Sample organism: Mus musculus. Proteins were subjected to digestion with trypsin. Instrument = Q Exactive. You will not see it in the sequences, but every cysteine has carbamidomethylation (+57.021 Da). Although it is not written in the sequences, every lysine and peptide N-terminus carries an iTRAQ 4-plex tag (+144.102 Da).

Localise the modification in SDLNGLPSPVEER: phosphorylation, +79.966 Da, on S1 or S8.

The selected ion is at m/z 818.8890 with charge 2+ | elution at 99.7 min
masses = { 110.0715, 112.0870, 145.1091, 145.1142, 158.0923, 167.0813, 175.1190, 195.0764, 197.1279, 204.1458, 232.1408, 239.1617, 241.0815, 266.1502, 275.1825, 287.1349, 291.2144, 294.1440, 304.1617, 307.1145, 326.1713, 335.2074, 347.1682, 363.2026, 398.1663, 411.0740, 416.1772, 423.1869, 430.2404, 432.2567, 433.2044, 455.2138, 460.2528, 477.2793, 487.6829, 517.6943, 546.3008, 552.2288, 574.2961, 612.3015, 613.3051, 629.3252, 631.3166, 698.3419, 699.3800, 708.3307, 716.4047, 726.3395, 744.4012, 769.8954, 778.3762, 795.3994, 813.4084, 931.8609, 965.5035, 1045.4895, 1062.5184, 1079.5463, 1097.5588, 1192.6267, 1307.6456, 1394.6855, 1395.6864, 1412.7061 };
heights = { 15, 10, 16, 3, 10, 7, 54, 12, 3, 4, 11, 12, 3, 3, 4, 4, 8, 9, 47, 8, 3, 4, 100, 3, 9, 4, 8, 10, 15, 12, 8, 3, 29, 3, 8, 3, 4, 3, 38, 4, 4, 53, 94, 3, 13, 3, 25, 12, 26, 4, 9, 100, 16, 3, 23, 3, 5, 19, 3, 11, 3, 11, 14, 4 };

Site = S8; peptide = SDLNGLPS(ph)PVEER. On the basis of b2 at 347.1682, b4 at 574.2961 and b5 at 631.3166, the site that fits is S8, not S1.

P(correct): 99%
Annotated peaks:
- y1 +R, 175.1190
- y2 +E, 304.1617
- y3 +E, 433.2044
- y5 +PV, 629.3252
- b1 +S, 232.1408
- b2 +D, 347.1682
- b3 +L, 460.2528
- b4 +N, 574.2961
- b5 +G, 631.3166
- b6 +L, 744.4012
- y1-NH3, 158.0923
- y2-NH3, 287.1349
- y3-NH3, 416.1772
- y5-NH3, 612.3015
- y6-H3PO4, 698.3419
- y7-H3PO4, 795.3994
- y9-H3PO4, 965.5035
- y10-H3PO4, 1079.5463
- y11-H3PO4, 1192.6267
- b5-H2O, 613.3051
- a1, 204.1458
- a3, 432.2567
- a4, 546.3008
- a6, 716.4047
- p-H3PO4 2+, 769.8954
- internal PV, 197.1279
- internal PVE, 326.1713
- internal PVEE, 455.2138
- Imm-R-NH3, 112.0870
- tag ion, 145.1091